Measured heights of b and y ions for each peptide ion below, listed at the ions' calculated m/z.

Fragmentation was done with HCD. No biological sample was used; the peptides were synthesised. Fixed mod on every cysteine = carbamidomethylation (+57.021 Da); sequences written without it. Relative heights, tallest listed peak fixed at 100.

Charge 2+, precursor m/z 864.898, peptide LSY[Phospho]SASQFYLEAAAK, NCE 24
147.113;10 = y1 | 201.123;8 = b2 | 218.150;20 = y2 |
289.187;22 = y3 | 360.224;34 = y4 | 444.153;29 = b3 |
489.267;35 = y5 | 531.185;24 = b4 | 602.222;24 = b5 |
602.351;34 = y6 | 689.254;9 = b6 | 764.840;26 = y13++ |
765.414;48 = y7 | 808.356;38 = y14++ | 817.313;18 = b7 |
912.483;75 = y8 | 964.381;15 = b8 | 1040.541;44 = y9 |
1127.573;100 = y10 | 1198.610;34 = y11 | 1240.529;10 = b10 |
1285.642;53 = y12 | 1369.571;9 = b11 | 1440.608;7 = b12 |
1511.645;8 = b13 | 1528.672;14 = y13 | 1582.682;3 = b14

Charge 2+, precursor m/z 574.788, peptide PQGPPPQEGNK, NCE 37
226.119;100 = b2 | 283.140;39 = b3 | 318.177;19 = y3 |
380.193;16 = b4 | 385.196;16 = y7++ | 447.220;20 = y4 |
477.246;17 = b5 | 574.298;19 = b6 | 672.331;54 = y6 |
769.384;96 = y7 | 866.437;44 = y8 | 923.458;87 = y9

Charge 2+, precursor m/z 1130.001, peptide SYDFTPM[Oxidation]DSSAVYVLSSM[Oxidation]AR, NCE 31
175.119;14 = y1 | 246.156;9 = y2 | 251.103;23 = b2 |
366.130;100 = b3 | 393.191;4 = y3 | 480.223;20 = y4 |
513.198;8 = b4 | 567.255;50 = y5 | 614.246;20 = b5 |
680.340;56 = y6 | 779.408;34 = y7 | 823.382;82 = y15++ |
873.906;11 = y16++ | 942.471;75 = y8 | 1041.540;31 = y9 |
1112.577;28 = y10 | 1199.609;19 = y11 | 1286.641;25 = y12 |
1317.530;4 = b12 | 1401.668;19 = y13 | 1548.703;6 = y14 |
1645.756;53 = y15 | 1746.804;6 = y16

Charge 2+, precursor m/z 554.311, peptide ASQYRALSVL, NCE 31
132.102;45 = y1 | 159.076;9 = b2 | 231.170;18 = y2 |
318.202;3 = y3 | 339.172;4 = b6++ | 606.299;10 = b5 |
658.425;6 = y6 | 677.337;13 = b6 | 790.421;37 = b7 |
821.488;31 = y7 | 877.453;100 = b8 | 949.547;27 = y8 |
976.521;57 = b9 | 1036.579;5 = y9

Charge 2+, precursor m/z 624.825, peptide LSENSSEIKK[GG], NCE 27
201.123;42 = b2 | 261.156;52 = y1 | 330.166;12 = b3 |
389.251;75 = y2 | 403.224;2 = y6++ | 444.209;18 = b4 |
460.246;10 = y7++ | 502.335;46 = y3 | 524.767;31 = y8++ |
531.241;18 = b5 | 568.283;71 = y9++ | 618.273;4 = b6 |
631.377;30 = y4 | 718.409;86 = y5 | 747.316;12 = b7 |
805.441;88 = y6 | 860.400;9 = b8 | 919.484;100 = y7 |
988.495;6 = b9 | 1048.527;53 = y8 | 1135.559;48 = y9

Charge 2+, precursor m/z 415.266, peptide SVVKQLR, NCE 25
175.119;7 = y1 | 187.108;52 = b2 | 272.682;8 = y4++ |
286.176;7 = b3 | 288.203;6 = y2 | 322.216;72 = y5++ |
371.750;11 = y6++ | 416.262;35 = y3 | 544.357;63 = y4 |
643.425;100 = y5

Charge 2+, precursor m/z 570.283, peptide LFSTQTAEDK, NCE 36
147.113;8 = y1 | 261.160;25 = b2 | 262.140;23 = y2 |
348.192;4 = b3 | 391.182;14 = y3 | 462.219;26 = y4 |
563.267;37 = y5 | 691.326;14 = y6 | 792.373;23 = y7 |
879.405;100 = y8 | 1026.474;21 = y9

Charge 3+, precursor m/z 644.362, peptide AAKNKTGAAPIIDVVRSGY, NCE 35
143.081;11 = b2 | 182.081;10 = y1 | 271.176;2 = b3 |
326.135;1 = y3 | 336.195;1 = b7++ | 340.690;1 = y6++ |
371.714;2 = b8++ | 385.219;9 = b4 | 407.233;6 = b9++ |
455.759;28 = b10++ | 482.236;11 = y4 | 512.301;8 = b11++ |
513.314;4 = b5 | 559.814;8 = y10++ | 568.843;2 = b12++ |
581.304;30 = y5 | 626.356;4 = b13++ | 671.383;14 = b7 |
680.373;51 = y6 | 742.421;10 = b8 | 795.400;100 = y7 |
813.458;28 = b9 | 908.484;88 = y8 | 910.510;5 = b10 |
1021.568;20 = y9 | 1023.595;10 = b11 | 1118.620;21 = y10 |
1189.658;1 = y11 | 1317.716;2 = y13

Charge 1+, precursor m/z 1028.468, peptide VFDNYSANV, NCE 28
232.129;19 = y2 | 247.144;18 = b2 | 362.171;15 = b3 |
390.198;11 = y4 | 476.214;40 = b4 | 553.262;14 = y5 |
639.277;100 = b5 | 667.305;10 = y6 | 726.309;21 = b6 |
797.346;28 = b7 | 911.389;19 = b8

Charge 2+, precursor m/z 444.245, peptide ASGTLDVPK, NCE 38
147.113;16 = y1 | 159.076;22 = b2 | 244.166;100 = y2 |
286.176;1 = y5++ | 343.234;12 = y3 | 458.261;15 = y4 |
571.345;10 = y5 | 672.393;4 = y6 | 729.414;8 = y7 |
816.446;4 = y8